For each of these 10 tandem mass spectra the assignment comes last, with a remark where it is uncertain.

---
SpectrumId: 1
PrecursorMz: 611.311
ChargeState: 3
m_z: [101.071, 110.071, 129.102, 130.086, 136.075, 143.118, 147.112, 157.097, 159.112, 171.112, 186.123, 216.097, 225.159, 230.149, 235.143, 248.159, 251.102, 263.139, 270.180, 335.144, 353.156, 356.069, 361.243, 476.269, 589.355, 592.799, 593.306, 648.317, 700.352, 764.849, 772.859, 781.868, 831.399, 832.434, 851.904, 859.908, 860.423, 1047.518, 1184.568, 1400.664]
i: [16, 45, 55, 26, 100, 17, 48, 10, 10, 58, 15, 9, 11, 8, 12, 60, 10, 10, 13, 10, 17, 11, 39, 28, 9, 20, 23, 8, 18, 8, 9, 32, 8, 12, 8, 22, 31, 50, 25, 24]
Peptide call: LGVYSQHSAD(+57.02)QLDLTK
Match confidence: very low
Other candidates: LGVYSQH(+57.02)SADQLDLTK, very low
Marked peaks (top candidate):
147.112  y1
248.159  y2
361.243  y3
476.269  y4
589.355  y5
1047.518  y9
1184.568  y10
592.799  y10++
700.352  y12++
781.868  y13++
831.399  y14++
859.908  y15++
171.112  b2
270.180  b3
129.102  y1-H2O
130.086  y1-NH3
230.149  y2-H2O
648.317  y11-NH3++
772.859  y13-H2O++
143.118  a2
157.097  int(GV)
216.097  int(SQ)
235.143  int(VY-CO)
251.102  int(YS)
263.139  int(VY)
335.144  int(SQH-H2O)
353.156  int(SQH)
101.071  imm Q
110.071  imm H
136.075  imm Y
593.306  y10++ isotope

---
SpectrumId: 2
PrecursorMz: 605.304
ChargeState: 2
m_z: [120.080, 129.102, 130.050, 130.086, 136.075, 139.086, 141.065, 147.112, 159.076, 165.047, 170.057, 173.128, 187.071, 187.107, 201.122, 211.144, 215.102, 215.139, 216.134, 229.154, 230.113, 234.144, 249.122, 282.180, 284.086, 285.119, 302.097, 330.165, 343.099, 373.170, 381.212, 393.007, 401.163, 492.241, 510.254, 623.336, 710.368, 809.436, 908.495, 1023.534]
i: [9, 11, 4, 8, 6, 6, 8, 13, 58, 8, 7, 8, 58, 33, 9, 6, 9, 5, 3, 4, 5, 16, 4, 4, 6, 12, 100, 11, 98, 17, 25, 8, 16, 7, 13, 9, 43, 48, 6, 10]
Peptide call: DADVVSIEFSK
Match confidence: high
Other candidates: none
Modified residues: none; Monoisotopic mass: 1208.5925 Da; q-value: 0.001
Marked peaks:
147.112  y1
234.144  y2
381.212  y3
510.254  y4
623.336  y5
710.368  y6
809.436  y7
1023.534  y9
187.071  b2
302.097  b3
401.163  b4
129.102  y1-H2O
130.086  y1-NH3
216.134  y2-H2O
492.241  y4-H2O
284.086  b3-H2O
159.076  a2
373.170  a4
173.128  int(SI-CO)
187.107  int(VS)
201.122  int(SI)
215.102  int(DV)
330.165  int(SIE)
120.080  imm F

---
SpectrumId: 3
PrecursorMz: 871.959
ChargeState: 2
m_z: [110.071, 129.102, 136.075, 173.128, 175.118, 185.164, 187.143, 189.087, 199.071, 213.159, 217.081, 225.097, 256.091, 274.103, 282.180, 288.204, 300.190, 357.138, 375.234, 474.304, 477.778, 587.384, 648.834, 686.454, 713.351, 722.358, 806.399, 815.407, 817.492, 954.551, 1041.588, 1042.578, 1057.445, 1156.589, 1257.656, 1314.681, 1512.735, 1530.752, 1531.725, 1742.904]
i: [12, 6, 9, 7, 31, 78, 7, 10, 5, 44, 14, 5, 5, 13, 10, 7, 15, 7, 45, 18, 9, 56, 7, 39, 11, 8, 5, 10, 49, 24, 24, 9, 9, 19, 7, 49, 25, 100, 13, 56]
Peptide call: no peptide assigned

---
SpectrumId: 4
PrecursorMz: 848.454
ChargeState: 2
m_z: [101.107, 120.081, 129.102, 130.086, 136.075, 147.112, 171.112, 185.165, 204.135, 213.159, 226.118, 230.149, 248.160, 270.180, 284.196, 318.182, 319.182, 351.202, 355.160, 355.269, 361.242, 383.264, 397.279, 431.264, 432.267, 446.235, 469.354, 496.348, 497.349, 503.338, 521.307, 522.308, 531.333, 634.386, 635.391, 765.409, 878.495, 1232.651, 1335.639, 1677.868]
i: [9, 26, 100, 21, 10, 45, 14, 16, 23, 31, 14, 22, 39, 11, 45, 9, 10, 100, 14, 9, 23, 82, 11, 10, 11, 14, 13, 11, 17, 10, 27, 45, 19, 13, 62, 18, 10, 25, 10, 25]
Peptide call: KTFAP(+15.99)QEISSMVLTK
Match confidence: low
Other candidates: KTFAPQEISSM(+15.99)VLTK, very low
Marked peaks (top candidate):
147.112  y1
248.160  y2
361.242  y3
765.409  y7
878.495  y8
230.149  b2
1335.639  b12
129.102  y1-H2O
130.086  y1-NH3
101.107  a1
120.081  imm F

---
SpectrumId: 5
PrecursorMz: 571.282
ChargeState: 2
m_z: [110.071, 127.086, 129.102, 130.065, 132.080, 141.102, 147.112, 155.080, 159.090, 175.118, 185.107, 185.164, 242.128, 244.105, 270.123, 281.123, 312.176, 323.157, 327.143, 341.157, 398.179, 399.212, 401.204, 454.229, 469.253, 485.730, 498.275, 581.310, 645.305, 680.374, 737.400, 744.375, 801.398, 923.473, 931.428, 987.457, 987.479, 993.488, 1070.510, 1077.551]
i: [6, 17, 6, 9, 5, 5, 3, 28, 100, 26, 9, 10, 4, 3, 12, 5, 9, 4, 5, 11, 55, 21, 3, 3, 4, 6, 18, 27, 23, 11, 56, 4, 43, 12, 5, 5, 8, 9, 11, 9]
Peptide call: (+26.02)-AGWGVM(+15.99)VSHR
Match confidence: fairly high
Other candidates: none
Modified residues: an acetaldehyde adduct on the N-terminus and oxidation on M6; Monoisotopic mass: 1140.5498 Da; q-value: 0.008
Marked peaks:
175.118  y1
312.176  y2
399.212  y3
498.275  y4
645.305  y5
323.157  y5++
744.375  y6
801.398  y7
401.204  y7++
987.479  y8
155.080  b2
341.157  b3
398.179  b4
581.310  y5-CH4SO
737.400  y7-CH4SO
923.473  y8-CH4SO
485.730  y8-NH3++
127.086  a2
244.105  int(GW)
110.071  imm H
159.090  imm W

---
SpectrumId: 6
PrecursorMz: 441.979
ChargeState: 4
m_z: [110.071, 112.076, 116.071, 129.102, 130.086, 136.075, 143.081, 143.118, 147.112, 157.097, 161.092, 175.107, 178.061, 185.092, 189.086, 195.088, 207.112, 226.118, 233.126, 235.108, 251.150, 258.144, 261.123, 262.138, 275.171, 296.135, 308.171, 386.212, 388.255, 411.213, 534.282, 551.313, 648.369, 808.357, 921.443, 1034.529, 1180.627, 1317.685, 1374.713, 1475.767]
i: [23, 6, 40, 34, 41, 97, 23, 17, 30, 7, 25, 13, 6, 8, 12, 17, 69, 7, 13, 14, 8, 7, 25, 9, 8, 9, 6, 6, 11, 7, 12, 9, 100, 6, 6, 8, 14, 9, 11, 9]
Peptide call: STTTGHLIYKC(+57.02)GGID(+14.02)K
Match confidence: low
Other candidates: STTTGHLIYK(+14.02)C(+57.02)GGIDK, very low
Marked peaks (top candidate):
147.112  y1
534.282  y9++
1180.627  y10
1317.685  y11
1374.713  y12
1475.767  y13
189.086  b2
129.102  y1-H2O
130.086  y1-NH3
258.144  y2-H2O
161.092  a2
262.138  a3
296.135  int(TGH)
308.171  int(GHL)
110.071  imm H
136.075  imm Y

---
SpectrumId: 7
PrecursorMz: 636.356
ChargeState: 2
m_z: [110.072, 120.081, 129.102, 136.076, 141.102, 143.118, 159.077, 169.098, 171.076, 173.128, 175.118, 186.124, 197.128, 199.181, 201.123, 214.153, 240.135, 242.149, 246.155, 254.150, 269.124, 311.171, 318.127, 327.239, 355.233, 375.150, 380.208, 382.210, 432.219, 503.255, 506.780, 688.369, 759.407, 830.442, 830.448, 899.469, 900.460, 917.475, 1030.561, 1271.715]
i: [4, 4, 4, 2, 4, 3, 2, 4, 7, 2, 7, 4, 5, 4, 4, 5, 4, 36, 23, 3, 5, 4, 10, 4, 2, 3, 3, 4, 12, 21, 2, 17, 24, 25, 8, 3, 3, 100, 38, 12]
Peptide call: AGIISAAK(+57.02)AGEAR
Match confidence: medium
Other candidates: none
Marked peaks:
175.118  y1
246.155  y2
432.219  y4
503.255  y5
688.369  y6
759.407  y7
380.208  y7++
830.448  y8
917.475  y9
1030.561  y10
242.149  b3
355.233  b4
899.469  y9-H2O
506.780  y10-H2O++
214.153  a3
327.239  a4
159.077  int(SA)
173.128  int(IS-CO)
201.123  int(IS)

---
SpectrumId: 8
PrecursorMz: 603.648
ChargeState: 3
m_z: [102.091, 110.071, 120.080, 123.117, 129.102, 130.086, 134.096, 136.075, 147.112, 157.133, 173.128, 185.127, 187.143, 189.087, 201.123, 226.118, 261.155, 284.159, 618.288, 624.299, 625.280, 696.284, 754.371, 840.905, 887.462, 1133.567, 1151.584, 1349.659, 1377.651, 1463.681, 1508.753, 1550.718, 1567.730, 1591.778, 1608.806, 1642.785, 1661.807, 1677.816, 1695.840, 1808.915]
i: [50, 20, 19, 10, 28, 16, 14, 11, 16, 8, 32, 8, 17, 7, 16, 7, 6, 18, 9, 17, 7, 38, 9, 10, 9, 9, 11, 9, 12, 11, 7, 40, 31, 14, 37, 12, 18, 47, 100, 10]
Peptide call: ISTIQDILPSLELSNK plus a calcium ion in place of two protons (+37.947 Da), site not determined
Match confidence: low
Other candidates: none
Marked peaks:
147.112  y1
261.155  y2
1608.806  y14
1695.840  y15
201.123  b2
696.284  b6
129.102  y1-H2O
130.086  y1-NH3
1377.651  y12-NH3
1591.778  y14-NH3
1677.816  y15-H2O
284.159  b3-H2O
173.128  a2
1808.915  p
189.087  int(ST)

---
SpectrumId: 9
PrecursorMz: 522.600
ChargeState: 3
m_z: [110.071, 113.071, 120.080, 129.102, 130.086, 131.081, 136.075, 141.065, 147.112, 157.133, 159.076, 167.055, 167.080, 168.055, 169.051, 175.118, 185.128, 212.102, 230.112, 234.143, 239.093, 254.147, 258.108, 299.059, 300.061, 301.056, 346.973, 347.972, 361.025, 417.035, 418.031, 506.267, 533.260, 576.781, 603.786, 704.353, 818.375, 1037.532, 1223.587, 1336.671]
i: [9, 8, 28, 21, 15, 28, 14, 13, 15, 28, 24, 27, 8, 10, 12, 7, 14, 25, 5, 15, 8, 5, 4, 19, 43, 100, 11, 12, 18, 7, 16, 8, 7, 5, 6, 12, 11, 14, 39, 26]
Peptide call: ASALADALNAINNASK and a sodium ion in place of a proton (+21.982 Da), position not fixed by the fragments
Match confidence: low
Other candidates: none
Marked peaks:
147.112  y1
234.143  y2
533.260  y5
576.781  y11++
1223.587  y12
1336.671  y13
704.353  y14++
159.076  b2
230.112  b3
129.102  y1-H2O
130.086  y1-NH3
603.786  y12-NH3++
141.065  b2-H2O
212.102  b3-H2O
131.081  a2

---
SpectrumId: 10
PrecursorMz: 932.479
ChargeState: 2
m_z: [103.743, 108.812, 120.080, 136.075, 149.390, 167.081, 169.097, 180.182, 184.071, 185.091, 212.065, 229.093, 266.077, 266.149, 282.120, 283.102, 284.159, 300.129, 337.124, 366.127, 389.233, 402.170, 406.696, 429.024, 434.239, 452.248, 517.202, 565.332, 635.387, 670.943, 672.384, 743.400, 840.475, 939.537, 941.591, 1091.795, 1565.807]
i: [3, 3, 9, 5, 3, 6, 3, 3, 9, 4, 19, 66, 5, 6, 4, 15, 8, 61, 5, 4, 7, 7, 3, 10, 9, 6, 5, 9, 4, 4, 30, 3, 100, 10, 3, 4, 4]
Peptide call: NNAFSYDLVPAPSVIEK
Match confidence: fairly high
Other candidates: none
Modified residues: none; Monoisotopic mass: 1862.9414 Da; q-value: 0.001
Marked peaks:
389.233  y3
672.384  y6
840.475  y8
939.537  y9
229.093  b2
300.129  b3
212.065  b2-NH3
282.120  b3-H2O
283.102  b3-NH3
517.202  b5-NH3
167.081  int(PS-H2O)
169.097  int(PA)
185.091  int(PS)
266.149  int(PAP)
284.159  int(PSV)
366.127  int(SYD)
452.248  int(PAPSV)
565.332  int(PAPSVI)
120.080  imm F
136.075  imm Y

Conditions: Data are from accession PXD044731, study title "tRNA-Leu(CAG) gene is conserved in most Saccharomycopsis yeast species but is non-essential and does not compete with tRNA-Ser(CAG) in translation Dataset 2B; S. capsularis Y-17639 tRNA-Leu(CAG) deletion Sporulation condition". This sample is of Saccharomycopsis capsularis origin. The proteins had been digested by trypsin. Recorded on Q Exactive. Fragment peaks have been charge-reduced to 1+ wherever their charge could be determined.